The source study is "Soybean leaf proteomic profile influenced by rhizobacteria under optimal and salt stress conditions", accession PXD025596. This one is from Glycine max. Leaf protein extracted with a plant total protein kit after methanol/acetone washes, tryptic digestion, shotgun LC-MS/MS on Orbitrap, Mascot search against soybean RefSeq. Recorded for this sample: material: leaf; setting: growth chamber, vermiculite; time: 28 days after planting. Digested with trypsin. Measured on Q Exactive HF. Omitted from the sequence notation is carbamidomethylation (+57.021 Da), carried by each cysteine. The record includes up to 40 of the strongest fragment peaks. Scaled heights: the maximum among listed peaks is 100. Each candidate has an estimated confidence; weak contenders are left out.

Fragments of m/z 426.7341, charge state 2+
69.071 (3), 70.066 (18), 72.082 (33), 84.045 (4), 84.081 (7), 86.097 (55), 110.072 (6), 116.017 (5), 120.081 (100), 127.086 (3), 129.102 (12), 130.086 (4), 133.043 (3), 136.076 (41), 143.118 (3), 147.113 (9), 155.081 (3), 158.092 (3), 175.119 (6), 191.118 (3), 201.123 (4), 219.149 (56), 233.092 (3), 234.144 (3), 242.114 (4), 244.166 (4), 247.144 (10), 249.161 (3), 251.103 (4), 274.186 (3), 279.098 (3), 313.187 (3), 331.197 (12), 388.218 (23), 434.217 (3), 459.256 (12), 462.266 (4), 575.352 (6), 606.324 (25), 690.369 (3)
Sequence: FVFAGPSK (confidence 0.99)
PTMs: none
Calculated mass: 851.4541 Da
Precursor mass error: -0.6 ppm
Measured neutral mass: 851.454 Da
Residues the ladder does not order: F1-V2
Assigned peaks: 70.066 immonium P | 72.082 immonium V | 84.081 immonium K-17 | 120.081 immonium F | 127.086 internal GP-28 | 129.102 y1-18 | 130.086 y1-17 | 147.113 y1 | 155.081 internal GP | 219.149 a2 | 234.144 y2 | 242.114 internal GPS | 247.144 b2 | 313.187 y3-18 | 331.197 y3 | 388.218 y4 | 459.256 y5 | 606.324 y6